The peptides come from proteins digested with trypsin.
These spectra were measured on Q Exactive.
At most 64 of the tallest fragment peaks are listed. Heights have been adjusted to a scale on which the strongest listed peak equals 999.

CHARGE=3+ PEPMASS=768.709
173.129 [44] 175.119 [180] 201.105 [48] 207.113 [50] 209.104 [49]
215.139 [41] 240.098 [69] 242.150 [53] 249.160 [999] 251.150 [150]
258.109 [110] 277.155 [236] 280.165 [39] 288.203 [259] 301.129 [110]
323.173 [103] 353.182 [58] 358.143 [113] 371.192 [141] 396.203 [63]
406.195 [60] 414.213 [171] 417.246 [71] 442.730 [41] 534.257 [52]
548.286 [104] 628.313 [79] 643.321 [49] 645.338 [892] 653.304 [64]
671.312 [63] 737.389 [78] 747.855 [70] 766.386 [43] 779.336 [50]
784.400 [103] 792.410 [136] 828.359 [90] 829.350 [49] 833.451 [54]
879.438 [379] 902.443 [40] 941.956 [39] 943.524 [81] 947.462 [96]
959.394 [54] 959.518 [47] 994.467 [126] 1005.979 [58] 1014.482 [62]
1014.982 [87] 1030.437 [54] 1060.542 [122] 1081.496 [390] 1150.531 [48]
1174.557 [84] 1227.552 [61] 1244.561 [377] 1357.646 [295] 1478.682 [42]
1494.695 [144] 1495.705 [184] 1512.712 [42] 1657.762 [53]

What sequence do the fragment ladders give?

Precursor neutral mass is 2303.105 Da (m/z 768.709, charge state 3+).

y series from the C-terminal end, starting value H2O + H+ (19.018):
y1 175.119: +156.101 = R
y2 288.203: +113.084 = L/I
y3 417.246: +129.043 = E
y4 548.286: +131.040 = M
y5 645.338: +97.052 = P
y6 792.410: +147.072 = F
y7 879.438: +87.028 = S
y8 994.467: +115.029 = D
y9 1081.496: +87.029 = S
y10 1244.561: +163.065 = Y
y11 1357.646: +113.085 = L/I
y12 1494.695: +137.049 = H
y13 1657.762: +163.067 = Y
MH+ minus the last y ion: 646.35 = a stretch that the mass alone does not identify

The b series is read from the N-terminus and starts from a proton (1.007):
b2 277.155: +276.148 = possibly L/I + Y (order not shown)
b3 406.195: +129.040 = E
b4 534.257: +128.062 = Q
b 947.462: +413.205 = a stretch that the mass alone does not identify
b 1060.542: +113.080 = L/I
b 1512.712: +452.170 = a stretch that the mass alone does not identify

Joining the ladders at b 534.257 and y 1657.762: 113.10 = L/I

That gives [276.148 Da]EQLYHLYSDSFPMELR; these steps do not settle the rest. L stands for leucine or isoleucine, which have the same mass.

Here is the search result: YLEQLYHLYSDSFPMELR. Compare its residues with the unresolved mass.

The gap of 276.148 is YL, calculated 276.147.
The whole peptide comes to 2303.093 Da, against 2303.105 measured.

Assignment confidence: probable
Assignments: 249.160 [a(2)], 645.338 [y(5)], 1081.496 [y(9)], 879.438 [y(7)], 1244.561 [y(10)], 1357.646 [y(11)], 288.203 [y(2)], 277.155 [b(2)], 1495.705 [y(12) 13C], 175.119 [y(1)], 414.213 [internal LYH], 251.150 [internal HL], 1494.695 [y(12)], 371.192 [internal LEQ], 792.410 [y(6)], 994.467 [y(8)], 1060.542 [b(8)], 358.143 [internal PME], 258.109 [internal EQ], 301.129 [internal YH], 548.286 [y(4)], 323.173 [y(5)²⁺], 947.462 [b(7)], 1014.982 [y(16)²⁺ 13C], 628.313 [y(5)-NH3], 417.246 [y(3)], 747.855 [y(12)²⁺], 240.098 [internal EQ-H2O], 1014.482 [y(16)²⁺], 406.195 [b(3)], 353.182 [internal LEQ-H2O], 242.150 [internal QL], 1657.762 [y(13)], 534.257 [b(4)], 1512.712 [b(12)]